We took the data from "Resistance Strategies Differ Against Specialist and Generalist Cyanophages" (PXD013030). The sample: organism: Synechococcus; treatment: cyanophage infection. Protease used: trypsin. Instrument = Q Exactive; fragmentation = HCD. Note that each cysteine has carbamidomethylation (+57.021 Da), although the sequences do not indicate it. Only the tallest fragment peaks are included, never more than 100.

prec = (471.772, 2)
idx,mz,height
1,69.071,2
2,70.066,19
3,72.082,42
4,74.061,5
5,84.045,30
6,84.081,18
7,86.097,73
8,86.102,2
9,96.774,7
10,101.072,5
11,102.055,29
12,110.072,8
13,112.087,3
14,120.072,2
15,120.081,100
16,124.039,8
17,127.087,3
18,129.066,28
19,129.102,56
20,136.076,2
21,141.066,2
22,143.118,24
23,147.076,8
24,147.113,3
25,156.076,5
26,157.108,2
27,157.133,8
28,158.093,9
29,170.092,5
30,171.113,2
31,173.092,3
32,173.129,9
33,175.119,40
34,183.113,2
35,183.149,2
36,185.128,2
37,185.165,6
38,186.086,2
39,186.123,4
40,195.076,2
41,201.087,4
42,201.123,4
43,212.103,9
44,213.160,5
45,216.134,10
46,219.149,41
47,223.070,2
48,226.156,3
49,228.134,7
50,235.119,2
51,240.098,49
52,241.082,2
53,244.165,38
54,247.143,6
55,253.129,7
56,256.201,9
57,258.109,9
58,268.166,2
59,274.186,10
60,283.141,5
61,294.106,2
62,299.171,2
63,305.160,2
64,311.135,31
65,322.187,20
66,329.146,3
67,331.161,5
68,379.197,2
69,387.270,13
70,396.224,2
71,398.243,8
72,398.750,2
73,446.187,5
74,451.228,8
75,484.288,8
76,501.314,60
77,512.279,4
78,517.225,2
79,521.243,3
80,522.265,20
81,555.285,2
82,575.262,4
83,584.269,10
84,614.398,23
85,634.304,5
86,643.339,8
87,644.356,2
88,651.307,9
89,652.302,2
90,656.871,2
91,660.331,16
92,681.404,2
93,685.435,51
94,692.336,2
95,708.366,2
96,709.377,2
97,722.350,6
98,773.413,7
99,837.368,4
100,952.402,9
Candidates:
  EQAINLVR	99%
Modified residues: none
Formula: C40H71N13O13
Monoisotopic mass: 941.5294 Da
Bonds covered: 6 of 7
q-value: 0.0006
Stretches of unproven order: E1-Q2
Peak identities: 86.097 immonium L/I; 501.314 y4; 685.435 y6; 240.098 b2-H2O; 72.082 immonium V; 175.119 y1; 311.135 b3-H2O; 84.045 immonium E-H2O; 102.055 a1; 614.398 y5; 387.270 y3; 274.186 y2; 258.109 b2; 158.093 y1-NH3; 484.288 y4-NH3; 101.072 immonium Q; 112.087 immonium R-NH3; 329.146 b3; 241.082 b2-NH3; 299.171 int. AIN; 157.108 y1-H2O